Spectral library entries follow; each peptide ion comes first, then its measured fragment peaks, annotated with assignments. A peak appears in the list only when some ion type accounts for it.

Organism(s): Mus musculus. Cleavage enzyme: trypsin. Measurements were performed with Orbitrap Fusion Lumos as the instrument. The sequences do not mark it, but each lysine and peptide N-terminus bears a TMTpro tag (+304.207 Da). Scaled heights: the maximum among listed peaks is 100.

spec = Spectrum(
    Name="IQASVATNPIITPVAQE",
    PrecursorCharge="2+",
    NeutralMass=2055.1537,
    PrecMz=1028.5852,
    ions=[(169.133,41,"PV-CO internal"),(171.113,7,"VA internal"),(183.149,25,"PI-CO internal"),(197.128,30,"PV internal"),(199.108,10,"TP internal"),(200.103,36,"QA internal"),(211.144,19,"PI internal"),(258.108,27,"y2-H2O"),(268.165,34,"PVA internal"),(276.119,26,"y2"),(280.165,7,"TPV-H2O internal"),(298.176,20,"TPV internal"),(305.214,12,"intact tag"),(324.229,6,"PII internal"),(330.130,11,"y3-NH3"),(347.157,13,"y3"),(369.214,17,"TPVA internal"),(390.304,8,"a1"),(396.225,15,"PVAQ internal"),(418.299,42,"b1"),(425.277,8,"PIIT internal"),(525.267,7,"y5-H2O"),(543.278,52,"y5"),(546.358,34,"b2"),(589.397,7,"a3"),(617.396,34,"b3"),(627.297,5,"y6-NH3"),(644.326,24,"y6"),(676.432,4,"a4"),(686.419,25,"b4-H2O"),(704.428,57,"b4"),(775.501,7,"a5"),(785.486,44,"b5-H2O"),(803.496,60,"b5"),(874.532,78,"b6"),(957.570,46,"b7-H2O"),(975.581,44,"b7"),(1061.632,8,"a8"),(1071.611,51,"b8-H2O"),(1089.623,100,"b8"),(1186.677,12,"b9"),(1282.728,8,"b10-NH3"),(1299.761,21,"b10")]
)
Posterior probability: 99%